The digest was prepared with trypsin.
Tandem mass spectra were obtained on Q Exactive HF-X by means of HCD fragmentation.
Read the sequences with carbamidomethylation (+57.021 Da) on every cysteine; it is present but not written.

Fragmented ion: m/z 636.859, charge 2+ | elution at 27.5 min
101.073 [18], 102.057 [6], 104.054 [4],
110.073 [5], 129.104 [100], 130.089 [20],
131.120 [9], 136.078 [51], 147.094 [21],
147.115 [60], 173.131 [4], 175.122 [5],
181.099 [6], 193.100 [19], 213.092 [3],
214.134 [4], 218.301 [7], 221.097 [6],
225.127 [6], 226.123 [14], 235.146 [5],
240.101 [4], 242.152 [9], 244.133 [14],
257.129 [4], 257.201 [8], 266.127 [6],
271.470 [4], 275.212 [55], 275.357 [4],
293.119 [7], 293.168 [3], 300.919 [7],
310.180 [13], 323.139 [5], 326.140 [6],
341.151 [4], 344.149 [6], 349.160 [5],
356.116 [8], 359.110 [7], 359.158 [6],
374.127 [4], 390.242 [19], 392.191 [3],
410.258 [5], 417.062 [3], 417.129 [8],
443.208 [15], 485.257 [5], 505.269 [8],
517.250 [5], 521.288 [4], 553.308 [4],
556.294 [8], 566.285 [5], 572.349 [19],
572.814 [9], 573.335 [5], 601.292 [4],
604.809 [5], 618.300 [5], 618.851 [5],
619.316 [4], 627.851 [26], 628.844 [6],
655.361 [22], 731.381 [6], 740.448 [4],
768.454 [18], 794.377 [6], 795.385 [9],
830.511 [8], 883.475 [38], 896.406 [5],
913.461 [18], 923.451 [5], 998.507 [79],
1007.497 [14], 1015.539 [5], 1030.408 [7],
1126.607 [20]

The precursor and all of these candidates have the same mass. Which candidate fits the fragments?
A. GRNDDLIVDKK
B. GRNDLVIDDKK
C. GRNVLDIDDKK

Answer: B

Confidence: high
Ion assignments:
129.104,y1-H2O
130.089,y1-NH3
147.115,y1
214.134,b2
257.201,y2-H2O
275.212,y2
344.149,int(IDD)
390.242,y3
443.208,b4
505.269,y4
521.288,y9-H2O²⁺
556.294,b5
627.851,p-H2O²⁺
655.361,b6
768.454,b7
830.511,y7
883.475,b8
998.507,b9
1126.607,b10